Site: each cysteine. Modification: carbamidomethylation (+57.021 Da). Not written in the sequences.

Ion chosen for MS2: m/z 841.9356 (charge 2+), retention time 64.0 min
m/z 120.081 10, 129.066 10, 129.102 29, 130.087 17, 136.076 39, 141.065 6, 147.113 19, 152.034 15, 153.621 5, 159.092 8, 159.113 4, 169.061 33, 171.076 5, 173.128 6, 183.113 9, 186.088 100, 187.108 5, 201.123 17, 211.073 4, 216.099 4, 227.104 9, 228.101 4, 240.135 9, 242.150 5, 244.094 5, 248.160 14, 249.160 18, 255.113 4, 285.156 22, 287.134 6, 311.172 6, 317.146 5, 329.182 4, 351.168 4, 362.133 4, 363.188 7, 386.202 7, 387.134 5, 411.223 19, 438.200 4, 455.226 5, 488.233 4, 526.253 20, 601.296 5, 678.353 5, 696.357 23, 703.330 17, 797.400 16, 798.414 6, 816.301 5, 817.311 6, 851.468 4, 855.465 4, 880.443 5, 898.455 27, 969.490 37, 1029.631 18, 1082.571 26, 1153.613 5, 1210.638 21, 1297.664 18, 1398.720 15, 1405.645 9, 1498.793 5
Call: GQVTSGALATTGIDYTK (confidence 99%)
Mods: none; Formula: C72H119N19O27; Calculated monoisotopic mass: 1681.8523 Da
Peak assignments:
129.066 int GA
129.102 y_1-H2O
130.087 y_1-NH3
136.076 Imm-Y
147.113 y_1
169.061 b_2-NH3
173.128 int VT-CO
183.113 int VT-H2O
186.088 b_2
201.123 int VT
216.099 int SGA
242.150 int GAL
248.160 y_2
285.156 b_3
311.172 int QVT-H2O
317.146 int TSGA
329.182 int QVT
386.202 b_4
411.223 y_3
455.226 b_5-H2O
526.253 y_4
601.296 b_7
678.353 y_6-H2O
696.357 y_6
797.400 y_7
880.443 y_8-H2O
898.455 y_8
969.490 y_9
1082.571 y_10
1153.613 y_11
1210.638 y_12
1297.664 y_13
1398.720 y_14

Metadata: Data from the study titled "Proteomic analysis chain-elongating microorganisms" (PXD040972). Sample details: organism: Clostridium kluyveri-dominated enrichment culture; material: cell pellet; medium: mineral medium. Proteolysis was carried out with trypsin. Mass spectrometer: Q Exactive. Fragmentation method: HCD.